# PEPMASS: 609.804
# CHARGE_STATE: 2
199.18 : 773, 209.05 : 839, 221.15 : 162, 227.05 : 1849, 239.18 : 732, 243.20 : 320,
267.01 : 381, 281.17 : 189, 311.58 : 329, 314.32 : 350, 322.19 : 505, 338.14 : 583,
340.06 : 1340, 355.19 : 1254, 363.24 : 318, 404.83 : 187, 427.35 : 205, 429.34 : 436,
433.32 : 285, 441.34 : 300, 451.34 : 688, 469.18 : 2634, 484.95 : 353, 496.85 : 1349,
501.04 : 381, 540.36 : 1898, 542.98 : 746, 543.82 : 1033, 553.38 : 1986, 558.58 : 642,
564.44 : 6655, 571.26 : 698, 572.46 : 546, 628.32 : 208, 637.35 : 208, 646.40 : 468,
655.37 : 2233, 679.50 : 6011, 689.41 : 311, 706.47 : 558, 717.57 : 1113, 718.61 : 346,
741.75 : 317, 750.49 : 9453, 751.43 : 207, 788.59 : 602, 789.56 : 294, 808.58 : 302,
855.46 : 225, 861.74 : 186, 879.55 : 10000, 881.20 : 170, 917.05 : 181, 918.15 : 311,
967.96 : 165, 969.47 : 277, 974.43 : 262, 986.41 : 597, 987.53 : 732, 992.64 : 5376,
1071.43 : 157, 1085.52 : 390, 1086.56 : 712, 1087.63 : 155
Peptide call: (+42.01)-ALLEADPEYR (0.80)
Precursor neutral mass: 1217.593 Da
Peaks accounted for:
| m/z | ion |
|---|---|
| 338.14 | y2 |
| 564.44 | y4 |
| 679.50 | y5 |
| 750.49 | y6 |
| 879.55 | y7 |
| 992.64 | y8 |
| 496.85 | y8(2+) |
| 553.38 | y9(2+) |
| 227.05 | b2 |
| 469.18 | b4 |
| 540.36 | b5 |
| 655.37 | b6 |
| 209.05 | b2-H2O |
| 322.19 | b3-H2O |
| 451.34 | b4-H2O |
| 637.35 | b6-H2O |
| 199.18 | a2 |
| 441.34 | a4 |
| 340.06 | b3 or y5(2+) |
| 751.43 | y6 M+1 |

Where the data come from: Source organism: Bacillus subtilis subsp. subtilis str. 168. The protein sample was treated with trypsin for digestion. Acquired on Q Exactive Plus. Low-resolution MS/MS; allow 0.5 m/z on fragment masses.